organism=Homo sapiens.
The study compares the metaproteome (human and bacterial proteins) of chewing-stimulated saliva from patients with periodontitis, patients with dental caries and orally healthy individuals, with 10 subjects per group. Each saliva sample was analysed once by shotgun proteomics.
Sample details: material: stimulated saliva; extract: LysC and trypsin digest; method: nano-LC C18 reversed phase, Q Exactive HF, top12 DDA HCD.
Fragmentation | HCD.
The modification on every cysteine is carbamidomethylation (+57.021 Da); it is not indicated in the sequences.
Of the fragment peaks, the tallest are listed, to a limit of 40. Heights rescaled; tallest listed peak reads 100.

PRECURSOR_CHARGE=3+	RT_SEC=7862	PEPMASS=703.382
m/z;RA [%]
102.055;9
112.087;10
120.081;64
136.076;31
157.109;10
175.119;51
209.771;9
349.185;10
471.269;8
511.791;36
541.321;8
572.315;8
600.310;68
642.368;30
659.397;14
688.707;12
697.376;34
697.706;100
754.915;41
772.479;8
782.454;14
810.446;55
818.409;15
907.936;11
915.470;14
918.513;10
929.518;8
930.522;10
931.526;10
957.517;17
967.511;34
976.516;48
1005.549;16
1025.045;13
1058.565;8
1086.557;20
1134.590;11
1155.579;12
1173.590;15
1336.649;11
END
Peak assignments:
* 102.055 = imm. E
* 112.087 = imm. R-NH3
* 120.081 = imm. F
* 136.076 = imm. Y
* 157.109 = y1-H2O+
* 175.119 = y1+
* 349.185 = b6++
* 471.269 = b4+
* 511.791 = y8++
* 541.321 = y4-NH3+
* 572.315 = a5+
* 600.310 = b5+
* 642.368 = y5-NH3+
* 659.397 = y5+
* 697.706 = p-NH3+++
* 754.915 = y12++
* 772.479 = y6+
* 782.454 = a7+
* 810.446 = b7+
* 918.513 = y7-NH3+
* 929.518 = a8+
* 957.517 = b8+
* 967.511 = b16++
* 976.516 = y16++
* 1005.549 = y8-NH3+
* 1058.565 = a9+
* 1086.557 = b9+
* 1134.590 = y9-NH3+
* 1155.579 = b10-H2O+
* 1173.590 = b10+
* 1336.649 = b11+
Sequence: RSNLEPLFESYITNLRR 99%
Modified residues: none; Theoretical neutral mass: 2107.1174 Da; Bonds covered: 11 of 16; From protein: Keratin, type II cuticular Hb4 (KRT84, Q9NSB2); Location: 207-223; Taxon: Homo sapiens; Measured neutral mass: 2107.124 Da